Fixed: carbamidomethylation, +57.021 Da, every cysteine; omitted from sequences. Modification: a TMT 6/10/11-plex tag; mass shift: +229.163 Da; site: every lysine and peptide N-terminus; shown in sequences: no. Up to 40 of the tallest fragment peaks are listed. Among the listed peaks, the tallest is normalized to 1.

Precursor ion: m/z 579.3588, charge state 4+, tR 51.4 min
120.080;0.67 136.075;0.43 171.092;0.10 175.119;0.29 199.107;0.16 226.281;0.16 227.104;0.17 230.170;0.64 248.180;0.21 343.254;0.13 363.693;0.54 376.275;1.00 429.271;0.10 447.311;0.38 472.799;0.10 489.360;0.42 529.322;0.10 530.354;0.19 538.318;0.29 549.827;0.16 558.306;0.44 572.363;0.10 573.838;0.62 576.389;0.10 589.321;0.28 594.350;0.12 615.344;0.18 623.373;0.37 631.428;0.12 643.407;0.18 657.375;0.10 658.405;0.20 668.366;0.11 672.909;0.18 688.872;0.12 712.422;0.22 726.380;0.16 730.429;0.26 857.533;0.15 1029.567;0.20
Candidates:
#1 KQAASMAVVIPEAALK | very strong, 99%
Elemental formula: C96[13C]12H187N22[15N]3O27S; Calculated monoisotopic mass: 2313.4063 Da; Mass error: -0.1 ppm; Explained intensity: 39%; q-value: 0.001; Taxon: Homo sapiens; Observed mass: 2313.406 Da; Order not shown by the fragments: K1-S5, P11-E12
Matched peaks: [(376.275, "y1"), (489.360, "y2"), (631.428, "y4"), (857.533, "y6"), (429.271, "y6²⁺"), (472.799, "b5²⁺"), (538.318, "b6²⁺"), (573.838, "b7²⁺"), (623.373, "b8²⁺"), (672.909, "b9²⁺"), (529.322, "b6-H2O²⁺"), (230.170, "intact tag")]

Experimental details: The sample was taken from Homo sapiens. Experimental condition: strain: SaOS-2; material: osteosarcoma cells; tmt mix: MST4 overexpression and empty vector control, three replicates each. Digested with trypsin. MS2 spectra: HCD, acquired on Orbitrap Fusion.